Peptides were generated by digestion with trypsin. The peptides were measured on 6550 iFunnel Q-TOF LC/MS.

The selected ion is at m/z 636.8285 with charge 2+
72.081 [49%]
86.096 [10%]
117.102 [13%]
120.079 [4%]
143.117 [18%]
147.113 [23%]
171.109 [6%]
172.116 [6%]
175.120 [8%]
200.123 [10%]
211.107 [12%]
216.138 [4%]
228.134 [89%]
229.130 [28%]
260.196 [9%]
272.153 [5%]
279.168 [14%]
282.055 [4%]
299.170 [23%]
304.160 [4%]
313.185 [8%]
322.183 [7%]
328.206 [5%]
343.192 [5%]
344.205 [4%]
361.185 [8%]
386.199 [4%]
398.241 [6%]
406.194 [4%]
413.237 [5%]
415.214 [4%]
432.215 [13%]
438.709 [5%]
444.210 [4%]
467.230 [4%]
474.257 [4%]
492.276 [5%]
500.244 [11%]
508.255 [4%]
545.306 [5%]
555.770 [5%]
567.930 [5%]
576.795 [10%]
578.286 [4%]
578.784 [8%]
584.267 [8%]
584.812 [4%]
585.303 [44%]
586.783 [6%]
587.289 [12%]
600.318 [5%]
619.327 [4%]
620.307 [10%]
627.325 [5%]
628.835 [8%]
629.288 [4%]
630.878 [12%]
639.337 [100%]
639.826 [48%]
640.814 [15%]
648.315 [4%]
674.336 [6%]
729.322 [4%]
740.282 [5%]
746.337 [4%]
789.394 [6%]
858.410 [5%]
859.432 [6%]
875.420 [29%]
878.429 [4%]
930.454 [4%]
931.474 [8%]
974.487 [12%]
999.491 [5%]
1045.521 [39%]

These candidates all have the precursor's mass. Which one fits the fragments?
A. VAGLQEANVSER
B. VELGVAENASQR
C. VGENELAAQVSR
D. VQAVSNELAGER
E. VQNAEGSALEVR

The answer is VQAVSNELAGER, option D.

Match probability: 0.99
Fragment annotation: 72.081 is imm V, 86.096 is imm L/I, 175.120 is y1, 211.107 is b2-NH3, 228.134 is b2, 299.170 is b3, 304.160 is y2, 361.185 is y3, 398.241 is b4, 432.215 is y4, 444.210 is internal-SNEL, 545.306 is y5, 578.286 is y11-H2O++, 578.784 is y11-NH3++, 587.289 is y11++, 674.336 is y6, 858.410 is y8-NH3, 875.420 is y8, 974.487 is y9, 1045.521 is y10